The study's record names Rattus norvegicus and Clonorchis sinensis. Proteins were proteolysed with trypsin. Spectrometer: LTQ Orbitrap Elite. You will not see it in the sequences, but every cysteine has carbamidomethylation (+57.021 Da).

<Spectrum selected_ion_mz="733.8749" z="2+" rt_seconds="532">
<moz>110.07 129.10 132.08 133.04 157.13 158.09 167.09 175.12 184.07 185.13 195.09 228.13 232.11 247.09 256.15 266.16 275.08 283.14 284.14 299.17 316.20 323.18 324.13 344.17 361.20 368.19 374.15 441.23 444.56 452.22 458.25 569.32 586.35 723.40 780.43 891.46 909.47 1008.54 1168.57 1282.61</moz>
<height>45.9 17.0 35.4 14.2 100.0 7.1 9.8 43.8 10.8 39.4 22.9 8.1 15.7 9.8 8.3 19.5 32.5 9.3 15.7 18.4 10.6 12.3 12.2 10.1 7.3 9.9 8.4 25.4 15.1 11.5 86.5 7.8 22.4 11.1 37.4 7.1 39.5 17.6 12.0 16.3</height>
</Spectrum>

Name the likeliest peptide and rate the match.
1) AINCVEGHKPWR	confident

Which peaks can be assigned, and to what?
110.07 = Imm-H | 133.04 = Imm-C(cam) | 157.13 = a2 | 158.09 = y1-NH3 | 167.09 = int(GH-CO) | 175.12 = y1 | 185.13 = b2 | 195.09 = int(GH) | 228.13 = int(IN) | 247.09 = int(NC-CO) | 266.16 = int(HK) | 275.08 = int(NC) | 284.14 = int(PW) | 299.17 = b3 | 323.18 = int(GHK) | 324.13 = int(EGH) | 344.17 = y2-NH3 | 361.20 = y2 | 374.15 = int(NCV) | 441.23 = y3-NH3 | 452.22 = int(EGHK) | 458.25 = y3 | 569.32 = y4-NH3 | 586.35 = y4 | 723.40 = y5 | 780.43 = y6 | 891.46 = y7-H2O | 909.47 = y7 | 1008.54 = y8 | 1168.57 = y9 | 1282.61 = y10